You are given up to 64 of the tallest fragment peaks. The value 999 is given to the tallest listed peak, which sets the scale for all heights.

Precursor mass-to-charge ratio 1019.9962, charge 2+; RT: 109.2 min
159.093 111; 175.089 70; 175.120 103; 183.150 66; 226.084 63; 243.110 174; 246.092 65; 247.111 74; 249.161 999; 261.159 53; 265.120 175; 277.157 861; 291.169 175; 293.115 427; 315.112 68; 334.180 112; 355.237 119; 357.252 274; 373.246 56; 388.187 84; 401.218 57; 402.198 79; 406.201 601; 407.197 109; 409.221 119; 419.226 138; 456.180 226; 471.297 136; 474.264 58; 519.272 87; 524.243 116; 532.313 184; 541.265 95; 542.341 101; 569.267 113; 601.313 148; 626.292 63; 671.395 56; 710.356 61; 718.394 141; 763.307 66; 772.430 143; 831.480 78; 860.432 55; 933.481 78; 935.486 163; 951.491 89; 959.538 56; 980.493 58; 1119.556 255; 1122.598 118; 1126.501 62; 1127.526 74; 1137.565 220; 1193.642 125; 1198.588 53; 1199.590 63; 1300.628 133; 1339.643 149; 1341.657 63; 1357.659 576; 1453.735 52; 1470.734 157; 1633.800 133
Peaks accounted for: Imm-W 159.09, int. YT-H2O 247.11, a2 249.16, int. YT 265.12, b2 277.16, int. YE 293.12, int. YLG 334.18, y3 357.25, b3-H2O 388.19, b3 406.20, int. YEY 456.18, y4 471.30, y5 542.34, b4 569.27, y7 772.43, y8 935.49, y9-H2O 1119.56, y9 1137.57, y10 1300.63, y11-H2O 1339.64, y11 1357.66, y12 1470.73, y13 1633.80
Top hit: LYEYLGYW[+15.9949]YTEANPLK
Reliability: favoured

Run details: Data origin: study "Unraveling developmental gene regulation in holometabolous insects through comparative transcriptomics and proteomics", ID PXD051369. The sample derives from Bombyx mori. Sample details: material: whole animal; time: egg, freshly laid (white); stage: egg. The peptides come from proteins digested with trypsin. Recorded with HCD fragmentation (instrument: Orbitrap Exploris 480).